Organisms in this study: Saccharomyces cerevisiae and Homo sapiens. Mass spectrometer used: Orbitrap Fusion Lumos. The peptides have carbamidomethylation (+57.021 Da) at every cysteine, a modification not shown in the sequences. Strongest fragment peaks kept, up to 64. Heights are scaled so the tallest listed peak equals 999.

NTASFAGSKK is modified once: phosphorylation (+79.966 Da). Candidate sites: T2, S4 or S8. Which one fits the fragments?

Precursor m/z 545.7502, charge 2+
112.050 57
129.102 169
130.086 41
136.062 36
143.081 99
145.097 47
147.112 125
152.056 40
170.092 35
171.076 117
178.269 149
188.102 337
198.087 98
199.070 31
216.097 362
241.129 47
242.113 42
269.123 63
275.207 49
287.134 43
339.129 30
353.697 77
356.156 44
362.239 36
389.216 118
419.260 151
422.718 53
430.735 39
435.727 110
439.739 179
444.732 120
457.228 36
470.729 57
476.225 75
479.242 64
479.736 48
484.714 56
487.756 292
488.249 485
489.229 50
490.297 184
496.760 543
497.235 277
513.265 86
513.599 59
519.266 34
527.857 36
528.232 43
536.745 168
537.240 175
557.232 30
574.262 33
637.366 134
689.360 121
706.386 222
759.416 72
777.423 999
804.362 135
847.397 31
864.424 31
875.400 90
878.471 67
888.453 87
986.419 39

The ion evidence from b2+ at 216.097, y7+ at 804.362 and y8+ at 875.400 matches a modified S4 and not a modification on T2. The signal assigned to y4+ at 419.260, y5+ at 490.297 and y6+ at 637.366 is compatible with S4 and not with S8. The modification resides on S4; written in full, NTAS[+79.9663]FAGSKK.

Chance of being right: 99%
Identified fragments: 129.102 (y1-H2O+) | 130.086 (y1-NH3+) | 147.112 (y1+) | 188.102 (a2+) | 198.087 (b2-H2O+) | 199.070 (b2-NH3+) | 216.097 (b2+) | 269.123 (b3-H2O+) | 275.207 (y2+) | 287.134 (b3+) | 353.697 (y7-H3PO4++) | 356.156 (b4-H3PO4+) | 362.239 (y3+) | 389.216 (y8-H3PO4++) | 419.260 (y4+) | 439.739 (y9-H3PO4++) | 490.297 (y5+) | 496.760 (parent-H3PO4++) | 536.745 (parent-H2O++) | 537.240 (parent-NH3++) | 574.262 (b6-H3PO4+) | 637.366 (y6+) | 706.386 (y7-H3PO4+) | 777.423 (y8-H3PO4+) | 804.362 (y7+) | 875.400 (y8+) | 878.471 (y9-H3PO4+)